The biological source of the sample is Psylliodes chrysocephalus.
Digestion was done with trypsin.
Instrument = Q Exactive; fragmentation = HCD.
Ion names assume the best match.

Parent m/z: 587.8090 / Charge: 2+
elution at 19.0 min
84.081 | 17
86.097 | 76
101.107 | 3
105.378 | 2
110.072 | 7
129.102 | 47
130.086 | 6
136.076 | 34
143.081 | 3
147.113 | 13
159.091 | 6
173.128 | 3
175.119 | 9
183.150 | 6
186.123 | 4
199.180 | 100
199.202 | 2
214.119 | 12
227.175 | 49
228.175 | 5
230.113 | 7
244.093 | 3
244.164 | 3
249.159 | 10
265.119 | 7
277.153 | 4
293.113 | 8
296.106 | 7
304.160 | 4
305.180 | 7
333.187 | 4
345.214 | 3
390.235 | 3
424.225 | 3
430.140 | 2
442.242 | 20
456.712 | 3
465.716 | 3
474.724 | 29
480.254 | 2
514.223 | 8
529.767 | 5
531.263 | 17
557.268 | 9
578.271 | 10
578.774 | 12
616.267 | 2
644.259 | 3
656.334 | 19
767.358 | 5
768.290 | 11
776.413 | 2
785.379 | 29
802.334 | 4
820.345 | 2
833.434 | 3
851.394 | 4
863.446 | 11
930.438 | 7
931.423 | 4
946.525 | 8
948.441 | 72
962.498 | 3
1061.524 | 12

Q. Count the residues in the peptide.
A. Length: 10 residues.

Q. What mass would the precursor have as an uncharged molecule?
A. In daltons, 1173.603, from (m/z − 1.00728) × 2.

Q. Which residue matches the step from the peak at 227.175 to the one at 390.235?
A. For a gap of 163.060, the match is tyrosine (Y), with residue mass 163.063.

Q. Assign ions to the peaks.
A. 147.113 y1 +K, 305.180 y3 +GT, 442.242 y4 +H, 557.268 y5 +D, 656.334 y6 +V, 785.379 y7 +E, 948.441 y8 +Y, 474.724 y8 2+, 1061.524 y9 +L, 531.263 y9 2+, 227.175 b2 +IL, 390.235 b3 +Y, 129.102 y1-H2O, 130.086 y1-NH3, 424.225 y4-H2O, 930.438 y8-H2O, 465.716 y8-H2O 2+, 199.180 a2, 249.159 internal LY-CO, 265.119 internal YE-CO, 277.153 internal LY, 293.113 internal YE, 84.081 K-NH3 immonium, 86.097 L/I immonium, 101.107 K immonium, 110.072 H immonium, 136.076 Y immonium

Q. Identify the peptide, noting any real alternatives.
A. ILYEVDHGTK, secure, 99%

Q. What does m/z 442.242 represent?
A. Assignment for m/z 442.242: y4, i.e. the last 4 residues (HGTK), charge 1+.

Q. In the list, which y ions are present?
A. y1, y3, y4, y5, y6, y7, y8 and y9.

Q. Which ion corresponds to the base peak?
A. The identity of the m/z 199.180 peak is a2: the first 2 residues (IL), charge 1+, minus CO.